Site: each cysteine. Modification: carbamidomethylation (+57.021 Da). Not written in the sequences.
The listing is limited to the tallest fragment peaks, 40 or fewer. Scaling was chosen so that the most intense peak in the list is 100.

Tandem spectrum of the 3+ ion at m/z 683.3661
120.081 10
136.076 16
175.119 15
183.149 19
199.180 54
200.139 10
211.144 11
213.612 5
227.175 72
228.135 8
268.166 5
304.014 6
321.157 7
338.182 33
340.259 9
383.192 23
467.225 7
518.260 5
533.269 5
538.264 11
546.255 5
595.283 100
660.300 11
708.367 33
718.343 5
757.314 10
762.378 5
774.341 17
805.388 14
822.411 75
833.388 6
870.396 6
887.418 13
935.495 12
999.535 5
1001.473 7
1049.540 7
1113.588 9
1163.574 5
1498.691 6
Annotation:
175.119 → y1+ +R
338.182 → y2+ +Y
467.225 → y3+ +E
538.264 → y4+ +A
595.283 → y5+ +G
708.367 → y6+ +I
822.411 → y7+ +N
935.495 → y8+ +L
1049.540 → y9+ +N
1163.574 → y10+ +N
1498.691 → y13+ +GDY
227.175 → b2+ +LL
340.259 → b3+ +L
1113.588 → b10+
321.157 → y2-NH3+
805.388 → y7-NH3+
199.180 → a2+
183.149 → int. LP-CO
200.139 → int. NL-CO
211.144 → int. LP
228.135 → int. NL
268.166 → int. PLG
383.192 → int. PLGD
546.255 → int. PLGDY
660.300 → int. PLGDYN
136.076 → Imm-Y
Assignment: LLLPLGDYNNLNIGAEYR (confidence 99%)
PTMs: none; Elemental formula: C93H146N24O28; Monoisotopic mass: 2047.0738 Da; Precursor error: +1.3 ppm; Explained intensity: 84%; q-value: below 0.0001

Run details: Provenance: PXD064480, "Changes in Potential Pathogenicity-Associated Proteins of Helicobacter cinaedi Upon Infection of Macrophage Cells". Material from Helicobacter cinaedi CCUG 18818 = ATCC BAA-847 was analysed. Sample conditions: strain: ATCC BAA-847. Proteolysis was carried out with trypsin. The mass spectrometer was Q Exactive HF.